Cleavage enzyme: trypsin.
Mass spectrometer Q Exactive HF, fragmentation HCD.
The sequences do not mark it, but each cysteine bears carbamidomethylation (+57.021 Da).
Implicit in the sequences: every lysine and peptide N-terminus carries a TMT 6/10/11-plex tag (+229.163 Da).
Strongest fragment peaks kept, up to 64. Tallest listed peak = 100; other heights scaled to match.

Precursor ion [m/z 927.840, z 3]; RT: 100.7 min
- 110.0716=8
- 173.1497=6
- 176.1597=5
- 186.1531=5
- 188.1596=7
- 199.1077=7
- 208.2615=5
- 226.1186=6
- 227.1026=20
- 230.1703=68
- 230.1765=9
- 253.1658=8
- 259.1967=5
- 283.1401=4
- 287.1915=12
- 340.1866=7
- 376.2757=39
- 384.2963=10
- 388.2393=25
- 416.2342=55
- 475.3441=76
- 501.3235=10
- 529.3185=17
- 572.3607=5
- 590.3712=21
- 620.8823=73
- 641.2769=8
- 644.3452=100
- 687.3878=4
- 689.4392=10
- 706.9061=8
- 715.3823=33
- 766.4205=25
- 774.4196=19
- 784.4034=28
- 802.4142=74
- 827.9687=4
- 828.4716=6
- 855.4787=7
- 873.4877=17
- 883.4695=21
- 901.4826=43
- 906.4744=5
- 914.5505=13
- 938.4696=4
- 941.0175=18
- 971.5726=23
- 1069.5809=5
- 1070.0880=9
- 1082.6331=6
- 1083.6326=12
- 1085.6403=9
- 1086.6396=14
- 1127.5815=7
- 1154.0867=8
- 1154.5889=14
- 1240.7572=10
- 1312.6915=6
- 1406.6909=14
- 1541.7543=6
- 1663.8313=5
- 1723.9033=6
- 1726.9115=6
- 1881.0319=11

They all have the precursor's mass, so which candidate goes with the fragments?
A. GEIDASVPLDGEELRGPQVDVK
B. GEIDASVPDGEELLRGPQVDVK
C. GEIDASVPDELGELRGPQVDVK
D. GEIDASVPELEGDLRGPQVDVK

Candidate D.

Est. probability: 99%
Peak assignments: int(PE-28) = 199.11 | int(PQ) = 226.12 | int(PE) = 227.10 | whole tag = 230.17 | a1 = 259.20 | int(GPQ) = 283.14 | b1 = 287.19 | int(PEL) = 340.19 | y1 = 376.28 | a2 = 388.24 | b2 = 416.23 | y2 = 475.34 | a3 = 501.32 | b3 = 529.32 | y3-18 = 572.36 | y3 = 590.37 | y9^2+ = 620.88 | int(PELEGD) = 641.28 | b4 = 644.35 | a5 = 687.39 | y4 = 689.44 | y11^2+ = 706.91 | b5 = 715.38 | a6 = 774.42 | b6-18 = 784.40 | b6 = 802.41 | y13^2+ = 827.97 | y13^2+ 13C = 828.47 | a7 = 873.49 | b7-18 = 883.47 | b7 = 901.48 | y6 = 914.55 | y15^2+ = 941.02 | y7 = 971.57 | y18^2+ = 1069.58 | y18^2+ 13C = 1070.09 | b9 = 1127.58 | b20^2+ = 1154.09 | b20^2+ 13C = 1154.59 | y9 = 1240.76 | b13 = 1541.75 | y15 = 1881.03